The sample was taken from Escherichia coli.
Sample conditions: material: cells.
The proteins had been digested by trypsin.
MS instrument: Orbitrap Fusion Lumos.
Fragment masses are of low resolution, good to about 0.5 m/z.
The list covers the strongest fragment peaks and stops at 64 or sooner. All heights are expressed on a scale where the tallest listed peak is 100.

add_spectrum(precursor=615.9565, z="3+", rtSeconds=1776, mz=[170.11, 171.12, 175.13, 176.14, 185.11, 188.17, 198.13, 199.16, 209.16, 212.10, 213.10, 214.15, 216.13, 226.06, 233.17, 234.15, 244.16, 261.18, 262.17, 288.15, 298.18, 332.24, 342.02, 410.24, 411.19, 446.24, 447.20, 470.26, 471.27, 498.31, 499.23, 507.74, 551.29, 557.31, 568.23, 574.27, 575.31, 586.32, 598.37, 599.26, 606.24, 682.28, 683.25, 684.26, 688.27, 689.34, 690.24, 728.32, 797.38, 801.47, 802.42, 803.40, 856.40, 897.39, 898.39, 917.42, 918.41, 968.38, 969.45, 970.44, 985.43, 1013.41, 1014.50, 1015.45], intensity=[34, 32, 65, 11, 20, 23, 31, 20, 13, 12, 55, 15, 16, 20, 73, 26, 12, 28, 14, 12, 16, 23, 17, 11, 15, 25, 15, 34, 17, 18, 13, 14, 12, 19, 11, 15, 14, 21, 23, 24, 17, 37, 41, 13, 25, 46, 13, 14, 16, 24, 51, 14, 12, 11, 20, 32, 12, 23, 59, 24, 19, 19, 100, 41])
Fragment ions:
175.13: y1 +R
498.31: y3 +WH
728.32: y5 +TE
856.40: y6 +Q
985.43: y7 +E
557.31: y8^2+ +K
244.16: b2 +DK
226.06: b2-18
298.18: b3-17
216.13: a2
Peptide matches: {"DKATGEMKEQTEWHR": "90%"}
Mods: none
Mass error: +0.1 ppm
Explained intensity: 13%
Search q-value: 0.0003
From protein: Single-stranded DNA-binding protein (ssb, P0AGE2)
Location: 43-57
Stretches of unproven order: D1-K2, A3-M7, T11-E12, W13-H14